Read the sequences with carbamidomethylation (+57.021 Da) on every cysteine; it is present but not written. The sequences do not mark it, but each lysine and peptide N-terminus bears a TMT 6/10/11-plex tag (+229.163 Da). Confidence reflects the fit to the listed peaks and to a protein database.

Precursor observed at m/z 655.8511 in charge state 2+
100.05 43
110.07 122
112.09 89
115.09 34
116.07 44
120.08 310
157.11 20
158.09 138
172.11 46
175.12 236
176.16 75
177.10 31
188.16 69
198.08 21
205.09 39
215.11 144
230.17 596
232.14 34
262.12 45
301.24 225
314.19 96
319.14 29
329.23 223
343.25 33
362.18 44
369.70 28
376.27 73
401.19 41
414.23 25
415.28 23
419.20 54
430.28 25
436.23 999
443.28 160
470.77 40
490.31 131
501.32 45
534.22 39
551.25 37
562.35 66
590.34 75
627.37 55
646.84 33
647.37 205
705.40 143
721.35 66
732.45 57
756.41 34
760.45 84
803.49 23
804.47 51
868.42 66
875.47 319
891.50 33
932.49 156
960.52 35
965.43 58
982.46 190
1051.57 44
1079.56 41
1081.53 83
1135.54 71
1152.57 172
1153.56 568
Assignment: VNFGIN[+0.9840]GFGR
Chance of being right: 99%
Mods: deamidation on N6 | Formula: C57[13C]4H92N15[15N]O16 | Monoisotopic mass: 1309.6982 Da | Precursor error: -8.0 ppm | Matched intensity: 69% | Bond coverage: 9 of 9 | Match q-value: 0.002 | Protein: Glyceraldehyde-3-phosphate dehydrogenase (NEMVEDRAFT_v1g243086, A7S5Y2) | Position in protein: 2-11 | Neutral mass: 1309.688 Da
Ions assigned: 175.12 is y1, 232.14 is y2, 436.23 is y4, 551.25 is y5, 721.35 is y7, 868.42 is y8, 982.46 is y9, 329.23 is b1, 443.28 is b2, 590.34 is b3, 647.37 is b4, 760.45 is b5, 875.47 is b6, 932.49 is b7, 1079.56 is b8, 157.11 is y1-18, 158.09 is y1-17, 215.11 is y2-17, 362.18 is y3-17, 419.20 is y4-17, 534.22 is y5-17, 965.43 is y9-17, 301.24 is a1, 415.28 is a2, 562.35 is a3, 732.45 is a5, 1051.57 is a8, 646.84 is prec-18^2, 177.10 is FG-28 internal, 205.09 is FG internal, 262.12 is NF internal, 319.14 is NFG internal, 112.09 is immonium R-17, 120.08 is immonium F, 230.17 is whole tag

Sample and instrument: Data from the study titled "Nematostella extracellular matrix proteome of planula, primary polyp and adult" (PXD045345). This one is from Nematostella vectensis. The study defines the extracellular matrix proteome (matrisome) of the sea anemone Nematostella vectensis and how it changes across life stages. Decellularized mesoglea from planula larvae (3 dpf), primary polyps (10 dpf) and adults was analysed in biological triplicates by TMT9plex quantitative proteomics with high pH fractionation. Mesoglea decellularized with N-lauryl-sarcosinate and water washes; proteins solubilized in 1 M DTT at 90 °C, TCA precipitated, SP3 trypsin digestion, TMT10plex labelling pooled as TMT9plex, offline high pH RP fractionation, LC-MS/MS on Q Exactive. Conditions of this sample: material: decellularized mesoglea (extracellular matrix). Proteolysis: trypsin. The instrument in this experiment was Q Exactive.